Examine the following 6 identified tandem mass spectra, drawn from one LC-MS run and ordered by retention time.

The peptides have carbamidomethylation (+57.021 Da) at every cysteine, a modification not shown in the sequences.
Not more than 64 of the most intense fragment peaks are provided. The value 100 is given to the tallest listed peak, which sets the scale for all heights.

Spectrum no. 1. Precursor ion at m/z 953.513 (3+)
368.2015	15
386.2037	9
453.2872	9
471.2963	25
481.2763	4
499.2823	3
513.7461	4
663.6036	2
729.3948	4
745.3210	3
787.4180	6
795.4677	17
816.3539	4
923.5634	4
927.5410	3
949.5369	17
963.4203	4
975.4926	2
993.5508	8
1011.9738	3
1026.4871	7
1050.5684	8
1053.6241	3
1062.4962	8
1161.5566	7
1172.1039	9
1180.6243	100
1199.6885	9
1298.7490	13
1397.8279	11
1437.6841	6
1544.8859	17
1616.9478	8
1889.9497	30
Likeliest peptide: ALNSLPYDSPGQAFVVFEKPAGVPAVGK (confidence 90%)
Modified residues: none | Formula: C133H204N32O38 | Bond coverage: 11 of 27 | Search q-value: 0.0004 | Measured neutral mass: 2857.517 Da
Peak assignments:
368.2015	15	?
386.2037	9	b4
453.2872	9	?
471.2963	25	y5
481.2763	4	b5-18
499.2823	3	b5
513.7461	4	?
663.6036	2	?
729.3948	4	?
745.3210	3	?
787.4180	6	?
795.4677	17	y9
816.3539	4	?
923.5634	4	y10
927.5410	3	?
949.5369	17	y19^2
963.4203	4	?
975.4926	2	?
993.5508	8	?
1011.9738	3	?
1026.4871	7	?
1050.5684	8	y21^2
1053.6241	3	?
1062.4962	8	?
1161.5566	7	?
1172.1039	9	y23-17^2
1180.6243	100	y23^2
1199.6885	9	y12
1298.7490	13	y13
1397.8279	11	y14
1437.6841	6	?
1544.8859	17	y15
1616.9478	8	?
1889.9497	30	?

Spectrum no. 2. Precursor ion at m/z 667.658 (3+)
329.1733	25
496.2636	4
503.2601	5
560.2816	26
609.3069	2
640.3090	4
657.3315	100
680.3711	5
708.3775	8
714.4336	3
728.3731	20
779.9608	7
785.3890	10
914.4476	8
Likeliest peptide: ALYFGGVYDTWAPGGGDVR (confidence 90%)
Modified residues: none | Formula: C93H129N23O27 | Bond coverage: 7 of 18 | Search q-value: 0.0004 | Measured neutral mass: 1999.952 Da
Peak assignments:
329.1733	25	y7^2
496.2636	4	?
503.2601	5	y5
560.2816	26	y6
609.3069	2	b6
640.3090	4	y7-17
657.3315	100	y7
680.3711	5	?
708.3775	8	b7
714.4336	3	?
728.3731	20	y8
779.9608	7	?
785.3890	10	?
914.4476	8	y9

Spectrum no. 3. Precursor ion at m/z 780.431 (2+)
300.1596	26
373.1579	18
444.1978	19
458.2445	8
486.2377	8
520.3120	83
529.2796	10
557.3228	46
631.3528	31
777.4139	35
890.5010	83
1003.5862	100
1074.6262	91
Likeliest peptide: LGEWALLEQPYIK (confidence 99%)
Modified residues: none | Formula: C75H114N16O20 | Bond coverage: 6 of 12 | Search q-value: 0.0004 | Measured neutral mass: 1558.847 Da
Peak assignments:
300.1596	26	b3
373.1579	18	?
444.1978	19	?
458.2445	8	a4
486.2377	8	b4
520.3120	83	y4
529.2796	10	?
557.3228	46	?
631.3528	31	y5-17
777.4139	35	y6
890.5010	83	y7
1003.5862	100	y8
1074.6262	91	y9

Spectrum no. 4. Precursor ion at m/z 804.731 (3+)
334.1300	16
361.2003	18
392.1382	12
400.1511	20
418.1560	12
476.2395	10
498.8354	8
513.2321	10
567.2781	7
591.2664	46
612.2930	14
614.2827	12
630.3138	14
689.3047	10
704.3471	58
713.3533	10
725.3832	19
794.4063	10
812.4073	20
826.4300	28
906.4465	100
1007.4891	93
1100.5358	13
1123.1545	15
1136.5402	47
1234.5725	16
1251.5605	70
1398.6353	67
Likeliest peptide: LVDSNTITVAFDETTTLDDVDK (confidence 90%)
Modified residues: none | Formula: C103H166N24O42 | Bond coverage: 9 of 21 | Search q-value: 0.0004 | Measured neutral mass: 2411.171 Da
Peak assignments:
334.1300	16	?
361.2003	18	?
392.1382	12	?
400.1511	20	?
418.1560	12	int DSNT
476.2395	10	y4
498.8354	8	?
513.2321	10	?
567.2781	7	?
591.2664	46	y5
612.2930	14	?
614.2827	12	?
630.3138	14	b6
689.3047	10	?
704.3471	58	y6
713.3533	10	?
725.3832	19	b7-18
794.4063	10	?
812.4073	20	?
826.4300	28	b8-18
906.4465	100	y8
1007.4891	93	y9
1100.5358	13	?
1123.1545	15	?
1136.5402	47	y10
1234.5725	16	?
1251.5605	70	y11
1398.6353	67	y12

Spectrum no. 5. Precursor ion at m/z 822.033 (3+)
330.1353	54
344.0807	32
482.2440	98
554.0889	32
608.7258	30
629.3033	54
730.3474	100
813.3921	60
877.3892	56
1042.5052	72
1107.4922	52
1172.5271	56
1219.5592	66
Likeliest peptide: EAEFFSFGTNDLTQM[+15.9949]TFGYSR (confidence 90%)
Modified residues: oxidation on M15 | Formula: C110H154N26O37S | Bond coverage: 6 of 20 | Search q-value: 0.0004 | Measured neutral mass: 2463.077 Da
Peak assignments:
330.1353	54	b3
344.0807	32	?
482.2440	98	y4
554.0889	32	?
608.7258	30	?
629.3033	54	y5
730.3474	100	y6
813.3921	60	y7-64
877.3892	56	y7
1042.5052	72	?
1107.4922	52	?
1172.5271	56	?
1219.5592	66	y10

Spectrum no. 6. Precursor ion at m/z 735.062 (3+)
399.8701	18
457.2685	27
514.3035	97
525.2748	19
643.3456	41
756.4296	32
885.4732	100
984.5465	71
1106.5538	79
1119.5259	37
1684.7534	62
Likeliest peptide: LGIVDGSPYGFLVELEGPNVK (confidence 90%)
Modified residues: none | Formula: C102H159N23O31 | Bond coverage: 7 of 20 | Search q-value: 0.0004 | Measured neutral mass: 2202.164 Da
Peak assignments:
399.8701	18	?
457.2685	27	y4
514.3035	97	y5
525.2748	19	?
643.3456	41	y6
756.4296	32	y7
885.4732	100	y8
984.5465	71	y9
1106.5538	79	b11
1119.5259	37	?
1684.7534	62	?

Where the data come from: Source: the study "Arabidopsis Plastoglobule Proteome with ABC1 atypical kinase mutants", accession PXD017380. The sample was taken from Arabidopsis thaliana. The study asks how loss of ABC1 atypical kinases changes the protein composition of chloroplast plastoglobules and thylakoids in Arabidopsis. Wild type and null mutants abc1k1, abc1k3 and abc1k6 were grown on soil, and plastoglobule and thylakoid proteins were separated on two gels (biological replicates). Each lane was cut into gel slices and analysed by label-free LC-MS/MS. Conditions of this sample: strain: Col-0; time: 2.5 weeks growth; medium: soil, 16 hour photoperiod. Digested with trypsin. Instrument of acquisition: Q Exactive.